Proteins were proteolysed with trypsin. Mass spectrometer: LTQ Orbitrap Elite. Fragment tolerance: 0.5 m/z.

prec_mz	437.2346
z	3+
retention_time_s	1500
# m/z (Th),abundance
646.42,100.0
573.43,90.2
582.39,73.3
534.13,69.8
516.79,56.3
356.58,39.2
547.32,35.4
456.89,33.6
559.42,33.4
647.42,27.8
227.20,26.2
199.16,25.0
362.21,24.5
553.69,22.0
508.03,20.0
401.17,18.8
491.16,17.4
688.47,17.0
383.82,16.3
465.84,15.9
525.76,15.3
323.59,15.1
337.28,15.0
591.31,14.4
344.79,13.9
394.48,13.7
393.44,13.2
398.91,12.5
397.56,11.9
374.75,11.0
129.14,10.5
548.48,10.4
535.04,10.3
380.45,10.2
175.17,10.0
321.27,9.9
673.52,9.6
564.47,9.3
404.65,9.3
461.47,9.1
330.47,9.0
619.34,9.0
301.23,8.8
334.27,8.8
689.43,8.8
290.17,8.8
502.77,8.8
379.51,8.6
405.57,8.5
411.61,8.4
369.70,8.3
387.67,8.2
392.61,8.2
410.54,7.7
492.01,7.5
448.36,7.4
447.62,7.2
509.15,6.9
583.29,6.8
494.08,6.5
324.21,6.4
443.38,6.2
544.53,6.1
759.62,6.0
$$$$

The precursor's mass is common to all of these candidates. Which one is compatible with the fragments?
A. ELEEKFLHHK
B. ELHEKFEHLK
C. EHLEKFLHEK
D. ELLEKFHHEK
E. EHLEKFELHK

(B)

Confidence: 0.99
Peak assignments: 573.43 (b9-H2O(2+)) | 582.39 (b9(2+)) | 534.13 (y8(2+)) | 516.79 (b8-H2O(2+)) | 356.58 (y8(3+)) | 456.89 (y7-H2O(2+) or b7(2+)) | 362.21 (b3-H2O) | 401.17 (y6(2+)) | 491.16 (b4-H2O) | 465.84 (y7(2+)) | 337.28 (y5(2+)) | 129.14 (y1-H2O) | 673.52 (y5) | 492.01 (b4-H2O+i) | 448.36 (b7-H2O(2+))